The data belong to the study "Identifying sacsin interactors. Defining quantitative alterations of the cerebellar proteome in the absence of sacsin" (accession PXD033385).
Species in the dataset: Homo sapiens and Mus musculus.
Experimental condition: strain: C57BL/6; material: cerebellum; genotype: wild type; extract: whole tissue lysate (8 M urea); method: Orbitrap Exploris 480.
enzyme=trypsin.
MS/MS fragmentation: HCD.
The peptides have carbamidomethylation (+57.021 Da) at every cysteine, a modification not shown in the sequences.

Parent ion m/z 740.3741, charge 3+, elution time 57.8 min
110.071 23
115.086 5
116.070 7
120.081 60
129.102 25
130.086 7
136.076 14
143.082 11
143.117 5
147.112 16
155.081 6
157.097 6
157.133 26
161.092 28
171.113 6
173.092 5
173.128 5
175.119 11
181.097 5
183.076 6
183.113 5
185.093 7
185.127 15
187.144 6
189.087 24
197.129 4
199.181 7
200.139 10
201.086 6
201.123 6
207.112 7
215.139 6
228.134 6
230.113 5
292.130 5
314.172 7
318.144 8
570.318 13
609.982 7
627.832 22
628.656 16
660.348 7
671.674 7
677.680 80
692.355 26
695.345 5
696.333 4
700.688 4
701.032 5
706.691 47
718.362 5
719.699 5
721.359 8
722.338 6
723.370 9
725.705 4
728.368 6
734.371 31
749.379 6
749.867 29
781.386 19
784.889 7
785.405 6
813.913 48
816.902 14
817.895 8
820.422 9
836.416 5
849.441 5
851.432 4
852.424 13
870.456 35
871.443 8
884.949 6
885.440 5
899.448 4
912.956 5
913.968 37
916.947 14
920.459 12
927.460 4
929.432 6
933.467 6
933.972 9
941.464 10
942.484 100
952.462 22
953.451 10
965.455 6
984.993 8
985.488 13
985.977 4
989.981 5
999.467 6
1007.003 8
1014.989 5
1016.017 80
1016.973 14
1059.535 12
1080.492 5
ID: TSFGSLKDEDRIFTNLYGR
Posterior probability: 99%
Monoisotopic mass: 2218.1018 Da; Explained intensity: 62%; Observed mass: 2218.100 Da; Residues whose order the peaks leave open: S5-L6, R11-I12, T14-L16, Y17-G18
Fragment matches:
- immonium F, 120.081
- immonium Y, 136.076
- a2, 161.092
- int(SL-CO), 173.128
- y1, 175.119
- int(SL-H2O), 183.113
- b2, 189.087
- int(NL-CO), 200.139
- int(SL), 201.123
- int(NL), 228.134
- int(SFG), 292.130
- b3-H2O, 318.144
- y9^2, 570.318
- y10^2, 627.832
- y16^3, 628.656
- y17^3, 677.680
- y11^2, 692.355
- y18^3, 706.691
- y6, 723.370
- prec-H2O^3, 734.371
- y12^2, 749.867
- y13^2, 813.913
- b8, 836.416
- y7-H2O, 852.424
- y7, 870.456
- b16^2, 912.956
- y15^2, 913.968
- y16-H2O^2, 933.467
- y16-NH3^2, 933.972
- y16^2, 942.484
- b9, 965.455
- b17-H2O^2, 985.488
- b17-NH3^2, 985.977
- y17-H2O^2, 1007.003
- y17^2, 1016.017
- y18^2, 1059.535
- b10, 1080.492